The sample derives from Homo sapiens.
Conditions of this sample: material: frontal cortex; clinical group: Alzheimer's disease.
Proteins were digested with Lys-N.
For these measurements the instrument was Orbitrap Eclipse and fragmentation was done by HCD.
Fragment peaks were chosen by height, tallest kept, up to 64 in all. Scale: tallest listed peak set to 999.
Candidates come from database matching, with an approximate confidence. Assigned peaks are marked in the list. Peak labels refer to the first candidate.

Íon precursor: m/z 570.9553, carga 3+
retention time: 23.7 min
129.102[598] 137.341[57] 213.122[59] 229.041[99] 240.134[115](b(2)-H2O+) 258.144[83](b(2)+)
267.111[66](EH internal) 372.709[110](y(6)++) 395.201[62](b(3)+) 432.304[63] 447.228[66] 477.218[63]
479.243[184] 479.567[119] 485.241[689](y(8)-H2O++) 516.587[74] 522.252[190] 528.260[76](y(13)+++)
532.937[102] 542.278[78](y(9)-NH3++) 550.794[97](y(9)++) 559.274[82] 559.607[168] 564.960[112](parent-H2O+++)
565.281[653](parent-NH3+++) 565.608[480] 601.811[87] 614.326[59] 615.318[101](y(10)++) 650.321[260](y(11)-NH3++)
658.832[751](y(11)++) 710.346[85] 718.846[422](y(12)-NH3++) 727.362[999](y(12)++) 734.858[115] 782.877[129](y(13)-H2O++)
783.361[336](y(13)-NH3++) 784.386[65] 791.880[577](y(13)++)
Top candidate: KEHSELQDRLERGN [highly likely]
Molecular formula: C69H115N25O26 | Monoisotopic mass: 1709.8445 Da | Bonds covered: 6 of 13 | From protein: B-cell receptor-associated protein 29 (BCAP29, Q9UHQ4) | Organism: Homo sapiens | Measured neutral mass: 1709.844 Da | Order not shown by the fragments: L6-D8, R9-N14